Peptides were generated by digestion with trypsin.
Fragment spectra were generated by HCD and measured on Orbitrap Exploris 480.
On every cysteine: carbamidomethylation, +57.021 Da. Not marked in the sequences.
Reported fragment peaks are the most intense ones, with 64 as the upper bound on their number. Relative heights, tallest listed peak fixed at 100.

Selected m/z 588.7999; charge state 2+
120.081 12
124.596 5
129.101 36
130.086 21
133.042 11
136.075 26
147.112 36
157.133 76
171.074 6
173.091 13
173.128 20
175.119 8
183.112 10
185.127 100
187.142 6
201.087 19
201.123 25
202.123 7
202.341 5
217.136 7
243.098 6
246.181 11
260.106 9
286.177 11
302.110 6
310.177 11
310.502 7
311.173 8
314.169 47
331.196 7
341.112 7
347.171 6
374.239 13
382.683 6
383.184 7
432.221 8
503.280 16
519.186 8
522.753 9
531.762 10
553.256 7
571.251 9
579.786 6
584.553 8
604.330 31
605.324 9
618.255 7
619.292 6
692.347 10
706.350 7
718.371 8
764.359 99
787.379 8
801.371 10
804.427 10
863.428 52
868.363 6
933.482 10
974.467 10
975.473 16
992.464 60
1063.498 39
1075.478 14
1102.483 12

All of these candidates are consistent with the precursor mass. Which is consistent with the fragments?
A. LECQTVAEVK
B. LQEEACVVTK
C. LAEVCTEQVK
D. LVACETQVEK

C.

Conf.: confident, 99%
Peak labels:
y1-H2O: 129.101
y1-NH3: 130.086
immonium C(cam): 133.042
y1: 147.112
a2: 157.133
internal AE-CO: 173.091
b2: 185.127
internal AE: 201.087
y2: 246.181
internal VC: 260.106
a3: 286.177
b3: 314.169
y3: 374.239
y6++: 382.683
y7++: 432.221
y4: 503.280
internal CTEQ: 519.186
precursor-H2O++: 579.786
y5: 604.330
y6: 764.359
y7: 863.428
y8-H2O: 974.467
y8: 992.464
y9: 1063.498